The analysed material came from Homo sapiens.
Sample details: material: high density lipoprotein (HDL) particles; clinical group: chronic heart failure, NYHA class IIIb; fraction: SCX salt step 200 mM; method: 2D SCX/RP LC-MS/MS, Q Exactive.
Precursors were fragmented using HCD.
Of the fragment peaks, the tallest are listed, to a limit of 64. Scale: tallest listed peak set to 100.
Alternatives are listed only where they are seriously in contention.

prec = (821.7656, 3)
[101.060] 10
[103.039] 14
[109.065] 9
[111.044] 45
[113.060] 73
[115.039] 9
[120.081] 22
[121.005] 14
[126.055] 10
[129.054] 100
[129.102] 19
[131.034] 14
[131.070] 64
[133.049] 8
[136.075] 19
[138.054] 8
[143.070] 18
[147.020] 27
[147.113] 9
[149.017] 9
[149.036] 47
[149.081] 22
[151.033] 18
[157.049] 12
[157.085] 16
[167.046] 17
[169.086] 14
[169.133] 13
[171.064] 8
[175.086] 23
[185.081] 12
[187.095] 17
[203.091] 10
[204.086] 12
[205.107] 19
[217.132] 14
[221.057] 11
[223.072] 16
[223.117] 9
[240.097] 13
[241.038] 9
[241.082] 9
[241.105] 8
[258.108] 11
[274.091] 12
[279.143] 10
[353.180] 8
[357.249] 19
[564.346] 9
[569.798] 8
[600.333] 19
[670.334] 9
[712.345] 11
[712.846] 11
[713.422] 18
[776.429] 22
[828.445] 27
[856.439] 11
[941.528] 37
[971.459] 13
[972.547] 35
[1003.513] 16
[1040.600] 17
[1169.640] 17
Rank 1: FPEGSKPFIYQEVIDLGGEPIK - fairly high
Mods: none | Calculated monoisotopic mass: 2462.2733 Da | Bond coverage: 8 of 21 | Measured neutral mass: 2462.275 Da | Residues whose order the peaks leave open: F1-Q11, G17-E19, P20-I21
Matched peaks:
[101.060] 10 [none]
[103.039] 14 [none]
[109.065] 9 [none]
[111.044] 45 [none]
[113.060] 73 [none]
[115.039] 9 [none]
[120.081] 22 [imm(F)]
[121.005] 14 [none]
[126.055] 10 [none]
[129.054] 100 [none]
[129.102] 19 [y1-18]
[131.034] 14 [none]
[131.070] 64 [none]
[133.049] 8 [none]
[136.075] 19 [imm(Y)]
[138.054] 8 [none]
[143.070] 18 [none]
[147.020] 27 [none]
[147.113] 9 [y1]
[149.017] 9 [none]
[149.036] 47 [none]
[149.081] 22 [none]
[151.033] 18 [none]
[157.049] 12 [none]
[157.085] 16 [none]
[167.046] 17 [none]
[169.086] 14 [none]
[169.133] 13 [none]
[171.064] 8 [none]
[175.086] 23 [none]
[185.081] 12 [none]
[187.095] 17 [none]
[203.091] 10 [none]
[204.086] 12 [none]
[205.107] 19 [none]
[217.132] 14 [a2]
[221.057] 11 [none]
[223.072] 16 [none]
[223.117] 9 [none]
[240.097] 13 [none]
[241.038] 9 [none]
[241.082] 9 [none]
[241.105] 8 [none]
[258.108] 11 [none]
[274.091] 12 [none]
[279.143] 10 [none]
[353.180] 8 [none]
[357.249] 19 [y3]
[564.346] 9 [none]
[569.798] 8 [none]
[600.333] 19 [y6]
[670.334] 9 [none]
[712.345] 11 [b12^2]
[712.846] 11 [b12^2 13C]
[713.422] 18 [y7]
[776.429] 22 [none]
[828.445] 27 [y8]
[856.439] 11 [none]
[941.528] 37 [y9]
[971.459] 13 [none]
[972.547] 35 [none]
[1003.513] 16 [none]
[1040.600] 17 [y10]
[1169.640] 17 [y11]